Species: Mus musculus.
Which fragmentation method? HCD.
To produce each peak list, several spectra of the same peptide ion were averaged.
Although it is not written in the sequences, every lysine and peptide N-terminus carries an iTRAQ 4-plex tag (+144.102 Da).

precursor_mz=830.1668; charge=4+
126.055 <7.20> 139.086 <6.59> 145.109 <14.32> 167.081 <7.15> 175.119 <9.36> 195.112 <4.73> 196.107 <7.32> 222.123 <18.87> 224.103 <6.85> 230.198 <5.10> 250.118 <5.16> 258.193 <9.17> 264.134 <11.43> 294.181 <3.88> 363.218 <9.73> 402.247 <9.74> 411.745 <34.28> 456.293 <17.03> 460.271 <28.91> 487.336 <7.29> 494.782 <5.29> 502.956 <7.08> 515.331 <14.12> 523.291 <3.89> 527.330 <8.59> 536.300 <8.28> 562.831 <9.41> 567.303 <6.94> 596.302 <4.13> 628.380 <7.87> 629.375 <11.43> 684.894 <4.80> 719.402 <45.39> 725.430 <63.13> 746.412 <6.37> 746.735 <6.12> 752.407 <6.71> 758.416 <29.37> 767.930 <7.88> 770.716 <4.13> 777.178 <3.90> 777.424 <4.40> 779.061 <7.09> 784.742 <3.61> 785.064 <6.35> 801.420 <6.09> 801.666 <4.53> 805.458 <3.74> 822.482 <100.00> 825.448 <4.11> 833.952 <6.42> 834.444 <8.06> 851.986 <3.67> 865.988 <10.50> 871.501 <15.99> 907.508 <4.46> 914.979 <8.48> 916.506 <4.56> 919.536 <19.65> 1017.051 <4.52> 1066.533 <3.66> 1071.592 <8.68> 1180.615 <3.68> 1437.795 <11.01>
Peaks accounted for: 145.109 -> whole tag, 175.119 -> y1, 195.112 -> internal PP, 230.198 -> a1, 258.193 -> b1, 294.181 -> internal PPV, 363.218 -> y7^2+, 402.247 -> b3, 411.745 -> y8^2+, 456.293 -> y4, 460.271 -> y9^2+, 487.336 -> a4, 494.782 -> y10-H3PO4^2+, 515.331 -> b4, 527.330 -> y5, 562.831 -> b9^2+, 596.302 -> internal PPVTSN, 628.380 -> y6, 629.375 -> b5, 684.894 -> b11^2+, 719.402 -> b12-H3PO4^2+, 725.430 -> y7, 758.416 -> b6, 767.930 -> b13-H3PO4^2+, 805.458 -> y8-NH3, 822.482 -> y8, 865.988 -> b15-H3PO4^2+, 871.501 -> b7, 914.979 -> b15^2+, 916.506 -> b16-H3PO4^2+, 919.536 -> y9, 1017.051 -> b18-H3PO4^2+, 1437.795 -> b12-H3PO4
Top hit: LSGINEIPRPFS[Phospho]PPVTSNTS[Phospho]PPPTAPLAR
Confidence: 95%
Modifications: phosphorylation on S12 and phosphorylation on S20
Cleavages seen: 16 of 28
Protein: F-BAR domain only protein 2 (Fcho2, Q3UQN2)
Protein's organism: Mus musculus
Order taken from the database: S2-G3, P8-R9, P10-F11, S12-V15, T16-S20, P26-A28